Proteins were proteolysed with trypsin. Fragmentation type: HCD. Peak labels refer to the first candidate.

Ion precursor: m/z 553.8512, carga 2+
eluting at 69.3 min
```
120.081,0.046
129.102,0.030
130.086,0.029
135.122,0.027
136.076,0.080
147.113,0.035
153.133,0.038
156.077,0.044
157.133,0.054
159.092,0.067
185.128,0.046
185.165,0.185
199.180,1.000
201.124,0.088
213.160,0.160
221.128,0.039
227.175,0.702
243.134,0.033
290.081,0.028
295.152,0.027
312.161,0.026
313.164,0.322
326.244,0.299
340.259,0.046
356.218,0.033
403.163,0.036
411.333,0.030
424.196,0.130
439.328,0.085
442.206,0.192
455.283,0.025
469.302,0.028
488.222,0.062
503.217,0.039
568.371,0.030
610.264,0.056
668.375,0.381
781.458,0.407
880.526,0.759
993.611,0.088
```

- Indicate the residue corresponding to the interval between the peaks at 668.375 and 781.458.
  Subtraction gives 113.083, which matches the residue mass of leucine or isoleucine (L/I) (113.084).

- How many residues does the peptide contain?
  9 residues in total.

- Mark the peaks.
  153.133	y1
313.164	y2
442.206	y3
668.375	y5
781.458	y6
880.526	y7
993.611	y8
227.175	b2
326.244	b3
439.328	b4
135.122	y1-H2O
295.152	y2-H2O
424.196	y3-H2O
199.180	a2
411.333	a4
185.165	internal IV-CO
213.160	internal IV
243.134	internal LE
290.081	internal EC(cam)
340.259	internal LLL
356.218	internal LLE
403.163	internal LEC(cam)
469.302	internal LLLE

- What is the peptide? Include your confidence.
  LIVLLLEC(cam)K(+6) - 0.99